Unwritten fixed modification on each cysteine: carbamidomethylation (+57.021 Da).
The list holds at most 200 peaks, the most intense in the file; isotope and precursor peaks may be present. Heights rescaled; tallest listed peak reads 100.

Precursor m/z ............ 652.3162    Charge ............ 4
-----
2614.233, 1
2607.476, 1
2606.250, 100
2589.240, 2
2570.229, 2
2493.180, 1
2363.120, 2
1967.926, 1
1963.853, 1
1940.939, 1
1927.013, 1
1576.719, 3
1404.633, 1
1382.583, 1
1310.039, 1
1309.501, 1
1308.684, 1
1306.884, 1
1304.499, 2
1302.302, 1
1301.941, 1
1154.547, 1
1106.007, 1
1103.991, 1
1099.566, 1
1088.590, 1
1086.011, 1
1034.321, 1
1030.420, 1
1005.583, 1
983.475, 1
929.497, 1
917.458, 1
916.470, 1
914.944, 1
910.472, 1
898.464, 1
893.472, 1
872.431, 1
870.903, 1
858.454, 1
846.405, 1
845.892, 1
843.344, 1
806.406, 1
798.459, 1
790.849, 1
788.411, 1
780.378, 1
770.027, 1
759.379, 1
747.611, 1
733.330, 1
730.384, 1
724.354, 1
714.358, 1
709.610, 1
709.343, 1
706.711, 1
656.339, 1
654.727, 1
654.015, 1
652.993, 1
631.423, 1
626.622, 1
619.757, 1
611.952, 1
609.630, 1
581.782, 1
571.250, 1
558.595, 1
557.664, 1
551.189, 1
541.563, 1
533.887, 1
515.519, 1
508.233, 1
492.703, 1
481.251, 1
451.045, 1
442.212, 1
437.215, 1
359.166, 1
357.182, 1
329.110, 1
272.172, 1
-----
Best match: IEGHK(+86.04)EIHCSENGLWSNEKPR
Certainty: 30%
Observed mass: 2605.236 Da
Peak annotations: 2606.250 -> prec, 1576.719 -> y13, 2493.180 -> y20, 730.384 -> y6, 845.892 -> b14++, 780.378 -> b6, 609.630 -> y15+++, 893.472 -> b7, 357.182 -> y6-NH3++, 916.470 -> y7, 437.215 -> b4, 272.172 -> y2, 898.464 -> y7-H2O, 1103.991 -> b18++

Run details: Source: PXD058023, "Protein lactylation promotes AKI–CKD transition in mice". The sample analysed here came from Mus musculus. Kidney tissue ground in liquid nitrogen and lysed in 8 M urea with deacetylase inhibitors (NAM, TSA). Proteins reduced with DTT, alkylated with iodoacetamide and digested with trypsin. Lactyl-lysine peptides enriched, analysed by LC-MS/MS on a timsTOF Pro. Sample conditions: material: kidney. The enzyme used for digestion was trypsin. Recorded on timsTOF Pro. The peak lists were processed by MaxQuant, which moves fragments of known charge to their 1+ m/z.